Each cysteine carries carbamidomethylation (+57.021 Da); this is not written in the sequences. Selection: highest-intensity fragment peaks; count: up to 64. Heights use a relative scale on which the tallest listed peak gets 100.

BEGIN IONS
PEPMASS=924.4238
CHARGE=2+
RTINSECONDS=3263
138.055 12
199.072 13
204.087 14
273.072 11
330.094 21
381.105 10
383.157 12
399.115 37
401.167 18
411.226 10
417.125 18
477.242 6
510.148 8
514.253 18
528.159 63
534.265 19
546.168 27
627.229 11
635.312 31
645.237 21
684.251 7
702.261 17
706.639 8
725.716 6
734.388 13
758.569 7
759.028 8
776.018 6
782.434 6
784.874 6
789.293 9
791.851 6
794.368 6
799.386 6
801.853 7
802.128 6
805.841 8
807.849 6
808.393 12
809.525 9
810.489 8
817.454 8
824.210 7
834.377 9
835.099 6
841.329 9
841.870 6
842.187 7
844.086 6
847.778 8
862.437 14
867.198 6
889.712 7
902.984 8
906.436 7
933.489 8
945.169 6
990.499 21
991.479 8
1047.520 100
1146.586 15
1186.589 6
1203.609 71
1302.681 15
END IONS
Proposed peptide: (+27.99)-EDGSEVGVGGAQVTGSNTR
ID confidence: 0.90
Formula: C72H118N24O33 | Calculated mass: 1846.8293 Da | Share of listed intensity explained: 60% | Backbone bonds with an ion: 13 of 18 | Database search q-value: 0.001 | Measured neutral mass: 1846.833 Da
Fragment ions: 477.242: y4, 534.265: y5, 635.312: y6, 734.388: y7, 862.437: y8, 990.499: y10, 1047.520: y11, 1146.586: y12, 1203.609: y13, 1302.681: y14, 273.072: b2, 330.094: b3, 417.125: b4, 546.168: b5, 645.237: b6, 702.261: b7, 1186.589: y13-NH3, 399.115: b4-H2O, 528.159: b5-H2O, 627.229: b6-H2O, 684.251: b7-H2O

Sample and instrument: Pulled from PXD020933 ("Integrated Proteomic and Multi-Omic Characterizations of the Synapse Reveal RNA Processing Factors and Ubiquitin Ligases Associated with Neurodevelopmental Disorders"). The study's record names Homo sapiens and Mus musculus. The study maps the composition of the excitatory synapse by proteomics of postsynaptic density (PSD) preparations from human iPSC-derived induced neurons and third-trimester fetal human cortex. It also maps the interactors of the neurodevelopmental disorder proteins CUL3 and DDX3X by immunoprecipitation from adult mouse cortex, with IgG as control. Conditions of this sample: material: cortex; genotype: wild type; treatment: immunoprecipitation with anti-CUL3; time: adult; extract: immunoprecipitate. Proteins were subjected to digestion with trypsin. Recorded with HCD fragmentation (instrument: Q Exactive).